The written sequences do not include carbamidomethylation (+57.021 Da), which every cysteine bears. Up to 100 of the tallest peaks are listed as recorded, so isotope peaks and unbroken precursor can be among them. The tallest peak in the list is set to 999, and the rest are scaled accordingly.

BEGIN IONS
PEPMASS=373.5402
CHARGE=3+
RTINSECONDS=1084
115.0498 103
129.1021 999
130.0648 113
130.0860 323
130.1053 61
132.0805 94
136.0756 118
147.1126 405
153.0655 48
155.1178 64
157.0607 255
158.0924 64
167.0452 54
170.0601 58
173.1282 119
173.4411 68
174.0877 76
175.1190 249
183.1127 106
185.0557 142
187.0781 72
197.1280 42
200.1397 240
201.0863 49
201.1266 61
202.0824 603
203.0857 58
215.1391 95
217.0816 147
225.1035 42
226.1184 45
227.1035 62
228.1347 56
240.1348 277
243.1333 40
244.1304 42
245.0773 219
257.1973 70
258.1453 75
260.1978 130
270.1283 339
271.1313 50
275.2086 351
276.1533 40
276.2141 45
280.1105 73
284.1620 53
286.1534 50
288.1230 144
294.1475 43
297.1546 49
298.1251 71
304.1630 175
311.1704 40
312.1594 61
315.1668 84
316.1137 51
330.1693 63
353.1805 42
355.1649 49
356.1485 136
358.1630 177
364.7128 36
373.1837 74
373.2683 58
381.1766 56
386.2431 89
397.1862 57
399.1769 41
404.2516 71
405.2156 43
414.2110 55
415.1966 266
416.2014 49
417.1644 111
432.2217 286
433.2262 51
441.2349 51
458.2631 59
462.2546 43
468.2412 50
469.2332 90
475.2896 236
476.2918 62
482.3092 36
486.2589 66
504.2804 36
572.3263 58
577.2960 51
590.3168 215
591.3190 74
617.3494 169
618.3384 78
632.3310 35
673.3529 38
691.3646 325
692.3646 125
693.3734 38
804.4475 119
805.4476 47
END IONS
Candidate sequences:
* ISNLTDAEKK (0.99)
Precursor mass error: +0.8 ppm | Explained intensity: 38% | Protein match: threonine ammonia-lyase (ilvA, D5RDB3) | Position in protein: 59-68 | Taxon: Fusobacterium nucleatum | Neutral mass: 1117.599 Da | Order not fixed by the main ion series: I1-S2
Annotated peaks: y1-H2O 129.1021; y1 147.1126; y2 275.2086; y6 691.3646; y1-NH3 130.0860; y4 475.2896; y5 590.3168; y6 isotope 692.3646; y7 804.4475; a2 173.1282; int(TDAE) 417.1644; b2-H2O 183.1127; y3-H2O 386.2431; b3 315.1668; y5 isotope 591.3190; y3 404.2516; y2-H2O 257.1973; int(LTD) 330.1693; y4 isotope 476.2918; y1-H2O isotope 130.1053; b2 201.1266; y4-NH3 458.2631; int(DAE) 316.1137; b3-H2O 297.1546; y7 isotope 805.4476; y2 isotope 276.2141; y6 2nd isotope 693.3734; y6-H2O 673.3529

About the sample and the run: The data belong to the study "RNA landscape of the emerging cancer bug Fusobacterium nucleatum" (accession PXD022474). The biological material was derived from Fusobacterium nucleatum subsp. nucleatum ATCC 23726. Sample conditions: strain: ATCC 23726. The peptides come from proteins digested with trypsin. The mass spectrometer used was Orbitrap Fusion, with HCD as the fragmentation method.